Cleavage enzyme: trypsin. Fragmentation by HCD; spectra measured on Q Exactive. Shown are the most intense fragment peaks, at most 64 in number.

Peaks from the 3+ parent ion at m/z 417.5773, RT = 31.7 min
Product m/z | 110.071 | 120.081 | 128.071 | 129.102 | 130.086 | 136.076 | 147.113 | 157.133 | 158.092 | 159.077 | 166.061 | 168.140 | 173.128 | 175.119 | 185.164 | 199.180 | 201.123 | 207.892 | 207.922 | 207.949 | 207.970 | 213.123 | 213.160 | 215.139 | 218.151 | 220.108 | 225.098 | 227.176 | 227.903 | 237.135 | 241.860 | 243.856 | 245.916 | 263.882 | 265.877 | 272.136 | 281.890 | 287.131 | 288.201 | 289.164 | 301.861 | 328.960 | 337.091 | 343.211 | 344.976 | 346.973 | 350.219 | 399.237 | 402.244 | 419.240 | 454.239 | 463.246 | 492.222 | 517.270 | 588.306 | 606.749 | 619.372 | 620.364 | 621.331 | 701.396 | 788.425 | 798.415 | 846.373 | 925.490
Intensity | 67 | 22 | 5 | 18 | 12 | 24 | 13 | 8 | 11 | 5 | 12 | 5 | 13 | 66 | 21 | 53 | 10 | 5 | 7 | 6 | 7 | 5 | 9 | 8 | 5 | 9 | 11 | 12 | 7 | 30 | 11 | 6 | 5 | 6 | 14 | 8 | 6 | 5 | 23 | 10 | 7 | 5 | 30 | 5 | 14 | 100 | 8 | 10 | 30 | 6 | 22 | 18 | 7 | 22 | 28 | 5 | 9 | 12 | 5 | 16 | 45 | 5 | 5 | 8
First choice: LLVHSIADINR 0.99
Elemental formula: C55H95N17O16 | Calculated monoisotopic mass: 1249.7143 Da | Mass error: -3.4 ppm | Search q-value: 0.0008 | Measured neutral mass: 1249.710 Da | Order not fixed by the main ion series: none
Explained peaks: [(110.07, "immonium H"), (158.09, "y1-NH3"), (173.13, "internal SI-CO"), (175.12, "y1"), (185.16, "internal LV-CO"), (199.18, "a2"), (201.12, "internal SI"), (213.16, "internal LV"), (225.10, "internal HS"), (227.18, "b2"), (237.14, "internal VH"), (272.14, "y2-NH3"), (289.16, "y2"), (350.22, "internal LVH"), (402.24, "y3"), (454.24, "y8-H2O++"), (463.25, "y8++"), (517.27, "y4"), (588.31, "y5"), (701.40, "y6"), (788.43, "y7"), (925.49, "y8")]